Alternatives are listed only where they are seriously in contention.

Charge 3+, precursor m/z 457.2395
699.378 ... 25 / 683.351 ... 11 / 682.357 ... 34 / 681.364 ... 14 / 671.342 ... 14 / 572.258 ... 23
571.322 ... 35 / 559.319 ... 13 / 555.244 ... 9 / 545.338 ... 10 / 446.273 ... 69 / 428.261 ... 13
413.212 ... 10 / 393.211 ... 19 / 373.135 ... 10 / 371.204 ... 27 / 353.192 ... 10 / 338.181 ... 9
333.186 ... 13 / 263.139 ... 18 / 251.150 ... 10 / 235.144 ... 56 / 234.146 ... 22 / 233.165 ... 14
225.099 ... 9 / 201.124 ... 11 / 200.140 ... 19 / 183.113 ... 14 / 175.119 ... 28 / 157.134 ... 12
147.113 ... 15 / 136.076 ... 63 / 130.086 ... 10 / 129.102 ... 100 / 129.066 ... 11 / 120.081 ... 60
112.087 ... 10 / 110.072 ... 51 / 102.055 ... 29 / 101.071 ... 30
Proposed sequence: AKENEVQSLHSK
Conf.: confident
Other candidates: none found
PTMs: none | Molecular formula: C57H96N18O21 | Theoretical neutral mass: 1368.6997 Da | Error: -2.2 ppm | Bonds covered: 6 of 11 | Taxon: Mus musculus | Termini: one end was not made by the enzyme | Order taken from the database: A1-K2, E3-V6, S8-L9
Ion assignments: y1-18 at 129.102, imm. H at 110.072, y5 at 571.322, y6-17 at 682.357, imm. Q at 101.071, imm. E at 102.055, y3 at 371.204, y6 at 699.378, y2 at 234.146, b2 at 200.140, y1 at 147.113, b2-17 at 183.113, b6 at 671.342, y6-18 at 681.364, y3-18 at 353.192, y1-17 at 130.086, int ENE at 373.135, b5-17 at 555.244, int SLH at 338.181

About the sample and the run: Sample from Mus musculus. Conditions of this sample: strain: B16F10; material: cells; genotype: stable expression of TurboID-MFN2; extract: streptavidin pull-down of biotinylated proteins. Cleaved with trypsin. Precursors were fragmented using HCD; instrument: Q Exactive.